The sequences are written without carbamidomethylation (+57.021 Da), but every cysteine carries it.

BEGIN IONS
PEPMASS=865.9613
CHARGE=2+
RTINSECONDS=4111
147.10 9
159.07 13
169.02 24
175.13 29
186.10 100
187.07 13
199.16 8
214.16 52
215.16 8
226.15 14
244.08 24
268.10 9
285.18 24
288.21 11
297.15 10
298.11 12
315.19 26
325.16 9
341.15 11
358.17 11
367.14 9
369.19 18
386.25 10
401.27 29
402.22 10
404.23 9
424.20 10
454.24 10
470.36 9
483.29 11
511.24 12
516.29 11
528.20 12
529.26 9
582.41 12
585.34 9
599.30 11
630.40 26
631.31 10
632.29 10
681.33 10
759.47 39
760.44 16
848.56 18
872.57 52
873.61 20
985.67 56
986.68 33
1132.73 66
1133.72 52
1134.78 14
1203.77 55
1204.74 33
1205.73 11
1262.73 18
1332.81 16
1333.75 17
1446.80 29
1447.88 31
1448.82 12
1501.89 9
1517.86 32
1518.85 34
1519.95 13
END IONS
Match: NVANEAFLLENDLIR (confidence 0.99)
Chemical formula: C76H123N21O25; Precursor mass error: +4.7 ppm; Cleavages seen: 13 of 14; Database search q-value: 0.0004; Observed mass: 1729.908 Da
Fragment matches:
y1: 175.13
a2: 186.10
b2: 214.16
b3-NH3: 268.10
b3: 285.18
y2: 288.21
y3: 401.27
y3 iso1: 402.22
b5-NH3: 511.24
y4: 516.29
b5: 528.20
b6-NH3: 582.41
b6: 599.30
y5: 630.40
y5 iso1: 631.31
y6: 759.47
y6 iso1: 760.44
y7: 872.57
y7 iso1: 873.61
y8: 985.67
y8 iso1: 986.68
y9: 1132.73
y9 iso1: 1133.72
y10: 1203.77
y10 iso1: 1204.74
y11: 1332.81
y12: 1446.80
y12 iso1: 1447.88
y13: 1517.86
y13 iso1: 1518.85

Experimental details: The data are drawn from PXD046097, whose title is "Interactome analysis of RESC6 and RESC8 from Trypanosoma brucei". Sample species: Trypanosoma brucei. The sample: strain: procyclic form 29-13; material: mitochondrial extract; extract: streptavidin pulldown of biotinylated proteins; genotype: parental (no TurboID). Proteins were digested with trypsin. Measured on Orbitrap Fusion Lumos (HCD). Fragment masses are of low resolution, good to about 0.5 m/z.